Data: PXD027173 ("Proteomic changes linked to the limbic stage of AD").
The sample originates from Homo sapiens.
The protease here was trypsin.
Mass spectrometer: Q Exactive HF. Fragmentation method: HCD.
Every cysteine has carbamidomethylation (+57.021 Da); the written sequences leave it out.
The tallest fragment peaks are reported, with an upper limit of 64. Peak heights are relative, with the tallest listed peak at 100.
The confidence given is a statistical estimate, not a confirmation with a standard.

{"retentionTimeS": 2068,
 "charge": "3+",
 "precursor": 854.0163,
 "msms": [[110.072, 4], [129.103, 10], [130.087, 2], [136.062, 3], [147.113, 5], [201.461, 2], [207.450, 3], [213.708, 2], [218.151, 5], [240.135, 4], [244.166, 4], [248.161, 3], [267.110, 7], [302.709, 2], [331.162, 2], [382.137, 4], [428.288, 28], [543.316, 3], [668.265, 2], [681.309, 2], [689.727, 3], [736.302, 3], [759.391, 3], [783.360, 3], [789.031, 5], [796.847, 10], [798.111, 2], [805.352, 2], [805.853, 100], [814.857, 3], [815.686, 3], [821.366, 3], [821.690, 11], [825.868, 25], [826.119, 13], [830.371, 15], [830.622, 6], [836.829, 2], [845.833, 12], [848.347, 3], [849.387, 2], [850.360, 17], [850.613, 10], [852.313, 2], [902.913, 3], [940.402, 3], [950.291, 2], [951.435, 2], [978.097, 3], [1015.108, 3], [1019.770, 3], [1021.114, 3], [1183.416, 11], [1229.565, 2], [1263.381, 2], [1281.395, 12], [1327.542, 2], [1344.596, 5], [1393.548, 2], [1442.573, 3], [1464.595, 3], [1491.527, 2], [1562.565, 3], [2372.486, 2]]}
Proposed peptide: no reliable match
Neutral mass: 2559.027 Da